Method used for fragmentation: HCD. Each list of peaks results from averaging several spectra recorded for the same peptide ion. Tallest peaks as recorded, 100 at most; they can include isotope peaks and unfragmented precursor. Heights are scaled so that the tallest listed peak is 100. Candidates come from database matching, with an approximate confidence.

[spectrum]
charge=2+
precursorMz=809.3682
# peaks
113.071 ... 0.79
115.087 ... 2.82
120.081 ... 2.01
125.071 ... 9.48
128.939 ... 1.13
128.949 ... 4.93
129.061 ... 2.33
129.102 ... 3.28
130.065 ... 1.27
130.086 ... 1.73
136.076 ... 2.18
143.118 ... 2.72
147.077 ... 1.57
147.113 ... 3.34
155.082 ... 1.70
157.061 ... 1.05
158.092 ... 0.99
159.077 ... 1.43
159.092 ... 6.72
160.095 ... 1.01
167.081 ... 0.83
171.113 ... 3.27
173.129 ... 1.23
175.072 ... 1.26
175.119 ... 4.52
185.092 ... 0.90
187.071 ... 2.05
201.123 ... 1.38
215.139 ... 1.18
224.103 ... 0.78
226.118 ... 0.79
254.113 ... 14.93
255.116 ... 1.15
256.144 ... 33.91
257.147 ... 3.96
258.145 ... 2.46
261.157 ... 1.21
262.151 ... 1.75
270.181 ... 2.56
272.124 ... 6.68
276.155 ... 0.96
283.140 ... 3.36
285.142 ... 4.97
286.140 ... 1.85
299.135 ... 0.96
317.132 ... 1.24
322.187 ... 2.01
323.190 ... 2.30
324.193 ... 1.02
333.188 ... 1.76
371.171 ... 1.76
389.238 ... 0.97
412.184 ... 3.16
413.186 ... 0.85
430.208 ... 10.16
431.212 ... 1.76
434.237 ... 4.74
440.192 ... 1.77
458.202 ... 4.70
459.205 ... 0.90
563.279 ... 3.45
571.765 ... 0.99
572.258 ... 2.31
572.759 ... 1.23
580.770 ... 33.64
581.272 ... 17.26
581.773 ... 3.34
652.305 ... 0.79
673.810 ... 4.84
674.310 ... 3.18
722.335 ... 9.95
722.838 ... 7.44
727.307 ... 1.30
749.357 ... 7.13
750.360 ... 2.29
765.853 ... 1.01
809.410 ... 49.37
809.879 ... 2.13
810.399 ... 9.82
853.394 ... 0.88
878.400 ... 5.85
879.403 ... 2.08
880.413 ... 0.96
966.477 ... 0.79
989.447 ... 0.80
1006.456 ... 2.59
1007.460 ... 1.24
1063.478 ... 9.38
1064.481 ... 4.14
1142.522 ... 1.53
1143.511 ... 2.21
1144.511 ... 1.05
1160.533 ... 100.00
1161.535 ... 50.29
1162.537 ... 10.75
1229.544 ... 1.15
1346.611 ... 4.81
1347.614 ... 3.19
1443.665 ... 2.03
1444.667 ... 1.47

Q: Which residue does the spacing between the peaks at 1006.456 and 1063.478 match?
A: Gap of 57.022 observed, consistent with residue mass 57.021 for glycine (G).

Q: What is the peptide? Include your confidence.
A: SSPWPGQEWETASR, firm

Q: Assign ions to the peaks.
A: 147.077 is a2 | 155.082 is int(PG) | 157.061 is b2-H2O | 158.092 is y1-NH3 | 159.077 is int(AS) | 159.092 is Imm-W | 160.095 is Imm-W M+1 | 167.081 is int(SP-H2O) | 175.072 is b2 | 175.119 is y1 | 185.092 is int(SP) | 254.113 is b3-H2O | 255.116 is b3-H2O M+1 | 262.151 is y2 | 272.124 is b3 | 283.140 is int(PGQ) | 333.188 is y3 | 371.171 is int(SPW) | 412.184 is int(PGQE) | 413.186 is int(PGQE) M+1 | 430.208 is a4 | 431.212 is a4 M+1 | 434.237 is y4 | 440.192 is b4-H2O | 458.202 is b4 | 459.205 is b4 M+1 | 563.279 is y5 | 571.765 is y10-H2O++ | 572.258 is y10-NH3++ | 572.759 is y10-NH3++ M+1 | 580.770 is y10++ | 581.272 is y10++ M+1 | 581.773 is y10++ M+2 | 673.810 is y11++ | 674.310 is y11++ M+1 | 722.335 is y12++ | 722.838 is y12++ M+1 | 727.307 is int(PGQEWE) | 749.357 is y6 | 750.360 is y6 M+1 | 765.853 is y13++ | 878.400 is y7 | 879.403 is y7 M+1 | 880.413 is y7 M+2 | 1006.456 is y8 | 1007.460 is y8 M+1 | 1063.478 is y9 | 1064.481 is y9 M+1 | 1142.522 is y10-H2O | 1143.511 is y10-NH3 | 1144.511 is y10-NH3 M+1 | 1160.533 is y10 | 1161.535 is y10 M+1 | 1162.537 is y10 M+2 | 1346.611 is y11 | 1347.614 is y11 M+1